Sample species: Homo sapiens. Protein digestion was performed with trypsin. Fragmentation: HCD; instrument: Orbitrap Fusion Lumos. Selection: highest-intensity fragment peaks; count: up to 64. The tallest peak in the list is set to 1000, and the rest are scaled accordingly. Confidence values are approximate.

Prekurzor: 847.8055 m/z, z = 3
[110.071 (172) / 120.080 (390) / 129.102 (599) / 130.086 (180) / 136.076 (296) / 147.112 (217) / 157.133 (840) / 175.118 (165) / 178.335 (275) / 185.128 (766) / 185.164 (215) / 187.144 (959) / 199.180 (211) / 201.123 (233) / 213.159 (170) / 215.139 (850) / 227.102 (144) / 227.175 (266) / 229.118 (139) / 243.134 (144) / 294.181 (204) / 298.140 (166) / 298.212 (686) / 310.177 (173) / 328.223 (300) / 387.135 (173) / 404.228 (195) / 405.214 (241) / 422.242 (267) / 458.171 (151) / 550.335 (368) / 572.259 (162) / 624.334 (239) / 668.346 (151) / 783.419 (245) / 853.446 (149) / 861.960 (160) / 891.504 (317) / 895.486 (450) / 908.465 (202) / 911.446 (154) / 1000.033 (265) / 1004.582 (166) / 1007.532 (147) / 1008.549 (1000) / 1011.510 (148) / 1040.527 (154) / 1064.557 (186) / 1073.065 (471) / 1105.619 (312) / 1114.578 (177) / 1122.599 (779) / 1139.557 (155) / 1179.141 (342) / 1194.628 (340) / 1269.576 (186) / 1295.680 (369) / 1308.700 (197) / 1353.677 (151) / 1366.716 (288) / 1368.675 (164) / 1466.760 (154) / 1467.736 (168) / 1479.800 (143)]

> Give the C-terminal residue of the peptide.
K, that is, lysine.

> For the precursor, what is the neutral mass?
First m/z − 1.00728, then × 3: 2540.395 Da.

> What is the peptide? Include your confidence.
ALIVEPSRELAEQTLNNIKQFK
Match probability: 0.99
Alternatives: n/a

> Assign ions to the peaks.
y17 2+ (1008.549), internal-TL-CO (187.144), internal-TL (215.139), a2 (157.133), y19 2+ (1122.599), b2 (185.128), b3 (298.212), y1-H2O (129.102), y18 2+ (1073.065), F immonium (120.080), y4 (550.335), y20 2+ (1179.141), y7 (891.504), y9 (1105.619), y3 (422.242), internal-LI (227.175), y17-NH3 2+ (1000.033), y3-NH3 (405.214), internal-VE-CO (201.123), y1 (147.112), internal-IV-CO (185.164), internal-LI-CO (199.180), y2 (294.181), b12 (1308.700), y3-H2O (404.228), y18-NH3 2+ (1064.557), y1-NH3 (130.086), internal-IV (213.159), y8 (1004.582), internal-EL (243.134), internal-EP (227.102), internal-VE (229.118)

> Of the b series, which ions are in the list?
b2, b3 and b12.

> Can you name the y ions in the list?
y1, y2, y3, y4, y7, y8, y9, y17, y18, y19 and y20.

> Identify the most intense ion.
You are looking at y17 2+ at m/z 1008.549, which corresponds to the last 17 residues (PSRELAEQTLNNIKQFK), charge 2+.

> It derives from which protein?
ATP-dependent RNA helicase DDX1 (DDX1, Q92499), residues 289 to 310.